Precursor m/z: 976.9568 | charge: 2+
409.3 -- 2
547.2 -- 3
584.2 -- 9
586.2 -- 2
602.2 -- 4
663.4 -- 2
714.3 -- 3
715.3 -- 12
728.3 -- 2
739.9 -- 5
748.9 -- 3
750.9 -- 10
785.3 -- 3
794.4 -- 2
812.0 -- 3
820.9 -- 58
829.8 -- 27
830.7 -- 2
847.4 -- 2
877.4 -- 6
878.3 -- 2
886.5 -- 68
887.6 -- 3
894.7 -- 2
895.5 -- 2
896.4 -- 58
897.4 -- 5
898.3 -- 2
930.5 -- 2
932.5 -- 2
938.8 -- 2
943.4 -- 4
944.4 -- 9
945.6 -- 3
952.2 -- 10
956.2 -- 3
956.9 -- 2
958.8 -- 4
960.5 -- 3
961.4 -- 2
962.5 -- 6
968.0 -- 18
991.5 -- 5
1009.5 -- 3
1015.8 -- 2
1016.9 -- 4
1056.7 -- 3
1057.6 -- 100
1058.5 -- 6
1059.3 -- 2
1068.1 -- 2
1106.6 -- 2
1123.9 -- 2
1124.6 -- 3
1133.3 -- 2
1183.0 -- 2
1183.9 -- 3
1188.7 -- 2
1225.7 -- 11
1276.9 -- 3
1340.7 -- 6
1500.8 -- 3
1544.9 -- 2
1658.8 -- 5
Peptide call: [TMT6plex]-NIEQDDLPADC[Carbamidomethyl]SAIY
Estimated confidence: secure
Other candidates: -
Modifications: a TMT 6/10/11-plex tag on the N-terminus and carbamidomethylation on C11
Molecular formula: C80[13C]4H130N19[15N]O31S
Calculated mass: 1951.9036 Da
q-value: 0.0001
Protein match: Angiopoietin-related protein 3 (Angptl3, F7FHP0)
Taxon: Rattus norvegicus
Measured neutral mass: 1951.899 Da
Termini: one end was not made by the enzyme
Peaks accounted for:
409.3 -- 2 (unassigned)
547.2 -- 3 (unassigned)
584.2 -- 9 (unassigned)
586.2 -- 2 (b3)
602.2 -- 4 (unassigned)
663.4 -- 2 (unassigned)
714.3 -- 3 (b4)
715.3 -- 12 (unassigned)
728.3 -- 2 (y6)
739.9 -- 5 (unassigned)
748.9 -- 3 (unassigned)
750.9 -- 10 (unassigned)
785.3 -- 3 (unassigned)
794.4 -- 2 (unassigned)
812.0 -- 3 (unassigned)
820.9 -- 58 (unassigned)
829.8 -- 27 (unassigned)
830.7 -- 2 (unassigned)
847.4 -- 2 (unassigned)
877.4 -- 6 (unassigned)
878.3 -- 2 (unassigned)
886.5 -- 68 (unassigned)
887.6 -- 3 (unassigned)
894.7 -- 2 (unassigned)
895.5 -- 2 (unassigned)
896.4 -- 58 (y8)
897.4 -- 5 (y8 isotope)
898.3 -- 2 (unassigned)
930.5 -- 2 (unassigned)
932.5 -- 2 (unassigned)
938.8 -- 2 (unassigned)
943.4 -- 4 (unassigned)
944.4 -- 9 (b6)
945.6 -- 3 (b6 isotope)
952.2 -- 10 (unassigned)
956.2 -- 3 (unassigned)
956.9 -- 2 (unassigned)
958.8 -- 4 (unassigned)
960.5 -- 3 (unassigned)
961.4 -- 2 (unassigned)
962.5 -- 6 (unassigned)
968.0 -- 18 (prec-H2O++)
991.5 -- 5 (y9-H2O)
1009.5 -- 3 (y9)
1015.8 -- 2 (unassigned)
1016.9 -- 4 (unassigned)
1056.7 -- 3 (unassigned)
1057.6 -- 100 (b7)
1058.5 -- 6 (b7 isotope)
1059.3 -- 2 (unassigned)
1068.1 -- 2 (unassigned)
1106.6 -- 2 (unassigned)
1123.9 -- 2 (unassigned)
1124.6 -- 3 (y10)
1133.3 -- 2 (unassigned)
1183.0 -- 2 (unassigned)
1183.9 -- 3 (unassigned)
1188.7 -- 2 (unassigned)
1225.7 -- 11 (b9)
1276.9 -- 3 (unassigned)
1340.7 -- 6 (b10)
1500.8 -- 3 (b11)
1544.9 -- 2 (unassigned)
1658.8 -- 5 (b13)

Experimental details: Species sampled: Rattus norvegicus. Conditions of this sample: strain: Han Wistar (RjHan:WI); time: 12 weeks on diet; diet: CDAA and CSAA animals mixed in one TMT plex. Digestion was done with trypsin. MS/MS on Orbitrap Fusion Lumos, fragmentation by CID. MS2 resolution: low (0.5 m/z tolerance).